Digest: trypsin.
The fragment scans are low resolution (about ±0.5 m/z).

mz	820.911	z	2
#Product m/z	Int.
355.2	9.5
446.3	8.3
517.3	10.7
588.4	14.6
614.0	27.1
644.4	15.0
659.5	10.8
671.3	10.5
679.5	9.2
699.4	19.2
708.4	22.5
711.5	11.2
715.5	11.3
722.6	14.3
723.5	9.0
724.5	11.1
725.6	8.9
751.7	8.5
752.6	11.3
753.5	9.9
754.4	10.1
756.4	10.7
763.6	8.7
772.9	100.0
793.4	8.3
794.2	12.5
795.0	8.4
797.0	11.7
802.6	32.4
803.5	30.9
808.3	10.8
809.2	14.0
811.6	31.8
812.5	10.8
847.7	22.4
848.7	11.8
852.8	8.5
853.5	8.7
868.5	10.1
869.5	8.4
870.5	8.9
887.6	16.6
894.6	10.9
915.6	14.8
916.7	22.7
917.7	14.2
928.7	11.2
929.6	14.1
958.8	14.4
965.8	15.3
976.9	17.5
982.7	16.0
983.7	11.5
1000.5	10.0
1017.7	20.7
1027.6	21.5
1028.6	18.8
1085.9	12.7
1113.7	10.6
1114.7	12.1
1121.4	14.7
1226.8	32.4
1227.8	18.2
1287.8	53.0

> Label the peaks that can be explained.
1226.8 is y12, 811.6 is p-H2O++, 614.0 is y12++, 1227.8 is y12 isotope, 887.6 is y9, 588.4 is y6, 659.5 is y7, 517.3 is y5, 754.4 is b7, 1000.5 is y10, 446.3 is y4

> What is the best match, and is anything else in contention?
EAVDPELDLAAAAAER
How sure: high